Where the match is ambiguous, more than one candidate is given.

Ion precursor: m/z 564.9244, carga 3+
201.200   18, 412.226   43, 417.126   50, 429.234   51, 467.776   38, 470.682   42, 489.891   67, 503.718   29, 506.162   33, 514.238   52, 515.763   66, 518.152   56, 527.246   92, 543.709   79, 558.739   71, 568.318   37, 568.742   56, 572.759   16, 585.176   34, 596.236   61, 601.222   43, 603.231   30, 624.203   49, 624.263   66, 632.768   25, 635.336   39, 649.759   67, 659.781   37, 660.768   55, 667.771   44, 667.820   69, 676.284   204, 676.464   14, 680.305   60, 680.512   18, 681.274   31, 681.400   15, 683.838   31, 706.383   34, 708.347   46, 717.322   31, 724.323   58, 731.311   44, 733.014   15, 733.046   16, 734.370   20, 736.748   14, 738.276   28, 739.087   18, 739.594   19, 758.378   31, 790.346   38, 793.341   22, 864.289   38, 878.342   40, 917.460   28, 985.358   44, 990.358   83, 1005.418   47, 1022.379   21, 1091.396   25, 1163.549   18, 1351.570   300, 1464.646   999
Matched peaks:
  731.31 y6
  568.74 y9(2+)
  632.77 y10(2+)
  1351.57 y11
  676.28 y11(2+)
  1464.65 y12
  429.23 b4
  667.77 y11-17(2+)
  518.15 int. HHY[Phospho]
Potential peptides:
* DLLSQMHHY[Phospho]NAGVK (good, 90%)
Modifications: phosphorylation on Y9
Molecular formula: C70H110N21O24PS
Theoretical neutral mass: 1691.7491 Da
Precursor mass error: +1.3 ppm
Explained intensity: 45%
Order not fixed by the main ion series: D1-L2, M6-H8, Y9-K14

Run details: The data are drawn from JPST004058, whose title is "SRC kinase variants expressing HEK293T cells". The origin of the sample is Homo sapiens. Sample conditions: strain: HEK293T; material: cell lysate; extract: TiO2 phosphopeptide enrichment. Peptides were generated by digestion with trypsin.